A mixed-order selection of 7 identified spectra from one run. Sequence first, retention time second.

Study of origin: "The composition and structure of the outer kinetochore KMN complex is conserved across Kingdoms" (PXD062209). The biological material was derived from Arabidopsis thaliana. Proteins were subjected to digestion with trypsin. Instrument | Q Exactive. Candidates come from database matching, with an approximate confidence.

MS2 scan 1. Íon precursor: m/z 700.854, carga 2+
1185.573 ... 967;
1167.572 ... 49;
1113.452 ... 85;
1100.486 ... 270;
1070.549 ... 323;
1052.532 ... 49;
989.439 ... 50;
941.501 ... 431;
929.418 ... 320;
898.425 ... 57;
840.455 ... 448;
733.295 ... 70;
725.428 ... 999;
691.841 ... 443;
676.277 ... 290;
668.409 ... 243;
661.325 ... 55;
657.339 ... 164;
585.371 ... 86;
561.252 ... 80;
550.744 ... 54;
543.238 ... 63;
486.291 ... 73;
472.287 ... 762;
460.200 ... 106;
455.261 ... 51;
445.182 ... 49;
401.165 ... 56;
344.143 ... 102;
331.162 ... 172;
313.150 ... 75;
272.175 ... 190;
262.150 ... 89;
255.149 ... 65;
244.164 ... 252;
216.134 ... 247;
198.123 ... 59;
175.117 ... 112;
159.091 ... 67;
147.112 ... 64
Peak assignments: {"y1 +R": 175.117, "y2 +S": 262.150, "y4 +PL": 472.287, "y6 +PV": 668.409, "y7 +G": 725.428, "y8 +D": 840.455, "y9 +T": 941.501, "y10 +E": 1070.549, "y11 +D": 1185.573, "y12^2 +K": 657.339, "b2 +SK": 216.134, "b3 +D": 331.162, "b4 +E": 460.200, "b5 +T": 561.252, "b6 +D": 676.277, "b7 +G": 733.295, "b9 +PV": 929.418, "y4-NH3": 455.261, "y10-H2O": 1052.532, "y11-H2O": 1167.572, "b2-H2O": 198.123, "b3-H2O": 313.150, "b5-H2O": 543.238, "parent-H2O^2": 691.841}
Leading candidate: SKDETDGPVPLSR (prob. 0.99)
Retention time: 20.5 min

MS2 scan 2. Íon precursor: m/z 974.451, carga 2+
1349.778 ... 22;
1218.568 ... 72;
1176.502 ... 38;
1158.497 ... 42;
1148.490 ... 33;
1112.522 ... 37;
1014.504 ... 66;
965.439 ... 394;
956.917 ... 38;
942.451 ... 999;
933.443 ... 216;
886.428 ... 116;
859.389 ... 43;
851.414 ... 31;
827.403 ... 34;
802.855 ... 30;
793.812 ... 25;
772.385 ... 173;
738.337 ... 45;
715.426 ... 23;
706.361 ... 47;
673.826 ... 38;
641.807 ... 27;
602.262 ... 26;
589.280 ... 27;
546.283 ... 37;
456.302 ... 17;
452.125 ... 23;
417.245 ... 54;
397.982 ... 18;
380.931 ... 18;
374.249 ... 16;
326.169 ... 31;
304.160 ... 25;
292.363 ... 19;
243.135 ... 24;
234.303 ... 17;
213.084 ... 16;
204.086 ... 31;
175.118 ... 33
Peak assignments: {"y1 +R": 175.118, "y2 +E": 304.160, "y3 +I": 417.245, "y4 +E": 546.283, "y6 +PE": 772.385, "y7 +N": 886.428, "y8 +K": 1014.504, "y10 +GM[Oxidation]": 1218.568, "y11^2 +Q": 673.826, "y12^2 +E": 738.337, "y13^2 +E": 802.855, "y14^2 +L": 859.389, "b5": 602.262, "b10": 1176.502, "y14-CH4SO^2": 827.403, "b2-H2O": 213.084, "b3-H2O": 326.169, "b10-H2O": 1158.497, "parent-CH4SO^2": 942.451, "parent-H2O^2": 965.439}
Leading candidate: ETLEEQGM[Oxidation]KNPEEIER (prob. 0.99)
Retention time: 21.8 min

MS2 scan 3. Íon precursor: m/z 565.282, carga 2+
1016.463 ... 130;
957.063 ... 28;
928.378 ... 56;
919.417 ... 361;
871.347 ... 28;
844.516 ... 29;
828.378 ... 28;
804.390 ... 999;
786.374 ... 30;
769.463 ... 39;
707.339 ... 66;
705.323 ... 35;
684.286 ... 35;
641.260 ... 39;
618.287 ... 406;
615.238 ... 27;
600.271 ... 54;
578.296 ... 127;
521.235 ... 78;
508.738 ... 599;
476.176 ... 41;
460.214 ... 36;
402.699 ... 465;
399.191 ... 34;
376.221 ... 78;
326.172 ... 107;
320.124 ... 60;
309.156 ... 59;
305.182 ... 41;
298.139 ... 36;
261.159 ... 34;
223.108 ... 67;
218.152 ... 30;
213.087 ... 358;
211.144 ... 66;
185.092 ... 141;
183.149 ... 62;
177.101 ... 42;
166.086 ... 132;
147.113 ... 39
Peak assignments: {"y1 +K": 147.113, "y2 +A": 218.152, "y3 +S": 305.182, "y4 +A": 376.221, "y6 +AM": 578.296, "y7 +E": 707.339, "y8 +P": 804.390, "y8^2": 402.699, "y9 +D": 919.417, "y9^2": 460.214, "y10 +P": 1016.463, "y10^2": 508.738, "b2 +LP": 211.144, "b3 +D": 326.172, "y8-H2O": 786.374, "a2": 183.149, "int PD-CO": 185.092, "int PD": 213.087, "int PEA": 298.139, "int PDPEAM": 641.260}
Leading candidate: LPDPEAMASAK (prob. 0.99)
Retention time: 30.3 min

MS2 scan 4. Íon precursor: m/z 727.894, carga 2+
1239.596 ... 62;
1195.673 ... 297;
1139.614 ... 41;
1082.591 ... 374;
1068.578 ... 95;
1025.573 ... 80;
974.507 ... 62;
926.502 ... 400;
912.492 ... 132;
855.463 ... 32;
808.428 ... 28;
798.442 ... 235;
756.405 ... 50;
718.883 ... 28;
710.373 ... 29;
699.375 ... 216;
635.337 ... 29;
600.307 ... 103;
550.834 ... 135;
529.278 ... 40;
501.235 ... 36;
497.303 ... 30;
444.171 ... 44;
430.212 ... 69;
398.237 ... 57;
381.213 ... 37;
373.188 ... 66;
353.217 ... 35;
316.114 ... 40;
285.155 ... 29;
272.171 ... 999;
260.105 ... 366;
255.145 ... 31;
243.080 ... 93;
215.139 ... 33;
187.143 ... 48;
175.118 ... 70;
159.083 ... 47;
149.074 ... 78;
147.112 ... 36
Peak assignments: {"y1 +R": 175.118, "y2 +P": 272.171, "y4 +ND": 501.235, "y5 +V": 600.307, "y6 +V": 699.375, "y7 +V": 798.442, "y8 +Q": 926.502, "y9 +V": 1025.573, "y10 +G": 1082.591, "y11 +L": 1195.673, "b2 +MQ": 260.105, "b3 +L": 373.188, "b4 +G": 430.212, "b5 +V": 529.278, "b7 +QV": 756.405, "b10 +VVN": 1068.578, "y2-NH3": 255.145, "b2-NH3": 243.080, "parent-H2O^2": 718.883, "int GVQ": 285.155, "int QLGV": 398.237}
Leading candidate: MQLGVQVVVNDPR (prob. 0.99)
Retention time: 37.7 min

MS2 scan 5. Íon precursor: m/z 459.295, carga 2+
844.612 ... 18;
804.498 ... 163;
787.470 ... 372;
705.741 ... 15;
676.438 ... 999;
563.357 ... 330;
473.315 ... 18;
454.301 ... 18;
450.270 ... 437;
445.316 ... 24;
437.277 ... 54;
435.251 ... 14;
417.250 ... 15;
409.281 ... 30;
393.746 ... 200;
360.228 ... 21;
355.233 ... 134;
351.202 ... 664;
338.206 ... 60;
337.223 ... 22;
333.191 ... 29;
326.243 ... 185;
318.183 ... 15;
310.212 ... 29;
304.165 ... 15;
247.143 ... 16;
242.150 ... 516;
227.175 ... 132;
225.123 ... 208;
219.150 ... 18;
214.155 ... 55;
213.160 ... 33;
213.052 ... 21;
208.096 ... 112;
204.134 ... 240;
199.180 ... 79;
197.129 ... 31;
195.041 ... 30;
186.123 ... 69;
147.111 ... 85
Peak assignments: {"y1 +K": 147.111, "y2 +G": 204.134, "y3 +F": 351.202, "y4 +V": 450.270, "y5 +I": 563.357, "y6 +L": 676.438, "y7 +Q": 804.498, "b2 +LQ": 242.150, "b3 +L": 355.233, "y2-H2O": 186.123, "y3-H2O": 333.191, "y7-NH3": 787.470, "b2-NH3": 225.123, "b3-H2O": 337.223, "b3-NH3": 338.206, "a2": 214.155, "int LI-CO": 199.180, "int IV": 213.160, "int VF-CO": 219.150, "int LI": 227.175, "int VF": 247.143, "int VFG": 304.165, "int LIV": 326.243, "int IVF": 360.228, "int IVFG": 417.250, "int QLIV": 454.301, "int LIVF": 473.315}
Leading candidate: LQLIVFGK (prob. 0.99)
Retention time: 42.1 min

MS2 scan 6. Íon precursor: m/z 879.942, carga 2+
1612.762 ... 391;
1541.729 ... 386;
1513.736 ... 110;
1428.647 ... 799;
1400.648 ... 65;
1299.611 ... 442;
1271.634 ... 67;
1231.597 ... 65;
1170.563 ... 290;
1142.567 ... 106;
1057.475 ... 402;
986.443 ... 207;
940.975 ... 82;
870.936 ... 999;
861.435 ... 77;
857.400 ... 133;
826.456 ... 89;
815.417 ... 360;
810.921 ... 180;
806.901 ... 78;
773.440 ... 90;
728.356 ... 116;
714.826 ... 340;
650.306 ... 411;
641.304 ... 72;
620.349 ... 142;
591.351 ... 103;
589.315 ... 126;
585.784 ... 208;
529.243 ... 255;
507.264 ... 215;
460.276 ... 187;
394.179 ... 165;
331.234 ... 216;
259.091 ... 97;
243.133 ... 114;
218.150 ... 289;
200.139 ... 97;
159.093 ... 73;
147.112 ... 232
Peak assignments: {"y1 +K": 147.112, "y2 +A": 218.150, "y3 +L": 331.234, "y4 +E": 460.276, "y5 +E": 589.315, "y7 +AL": 773.440, "y11": 1231.597, "y14^2 +RLE": 815.417, "b6": 728.356, "b7 +E": 857.400, "b8 +E": 986.443, "b9 +A": 1057.475, "b9^2": 529.243, "b10 +L": 1170.563, "b10^2": 585.784, "b11 +E": 1299.611, "b11^2": 650.306, "b12 +E": 1428.647, "b12^2": 714.826, "b13 +L": 1541.729, "b14 +A": 1612.762, "y2-H2O": 200.139, "y9-H2O^2": 507.264, "y10-H2O": 1142.567, "b11-H2O^2": 641.304, "a12": 1400.648, "a13": 1513.736, "parent-H2O^2": 870.936, "int LE": 243.133, "int EE": 259.091}
Leading candidate: ERLEAEEEALEELAK (prob. 0.98)
Retention time: 39.8 min

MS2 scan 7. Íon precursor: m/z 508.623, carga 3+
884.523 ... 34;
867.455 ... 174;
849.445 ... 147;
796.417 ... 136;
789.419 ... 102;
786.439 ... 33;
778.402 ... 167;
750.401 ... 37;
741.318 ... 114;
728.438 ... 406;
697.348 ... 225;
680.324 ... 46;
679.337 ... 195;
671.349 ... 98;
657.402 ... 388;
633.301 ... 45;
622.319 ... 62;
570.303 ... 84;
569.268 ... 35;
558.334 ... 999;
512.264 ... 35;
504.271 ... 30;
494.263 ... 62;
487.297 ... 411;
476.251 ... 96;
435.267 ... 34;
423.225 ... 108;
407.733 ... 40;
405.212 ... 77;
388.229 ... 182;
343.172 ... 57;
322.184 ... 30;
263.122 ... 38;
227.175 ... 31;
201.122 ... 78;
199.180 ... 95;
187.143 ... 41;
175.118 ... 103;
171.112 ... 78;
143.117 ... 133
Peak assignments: {"y1 +R": 175.118, "y3 +NV": 388.229, "y4 +V": 487.297, "y5 +A": 558.334, "y6 +V": 657.402, "y7 +A": 728.438, "y9 +GV": 884.523, "b7": 697.348, "b8 +V": 796.417, "b9 +A": 867.455, "b4-NH3": 423.225, "b5-NH3": 494.263, "b6-H2O": 622.319, "b7-H2O": 679.337, "b7-NH3": 680.324, "b8-H2O": 778.402, "b9-H2O": 849.445, "int VA-CO": 143.117, "int VA": 171.112}
Leading candidate: QPLTAEGVAVAVNVR (prob. 0.99)
Retention time: 37.6 min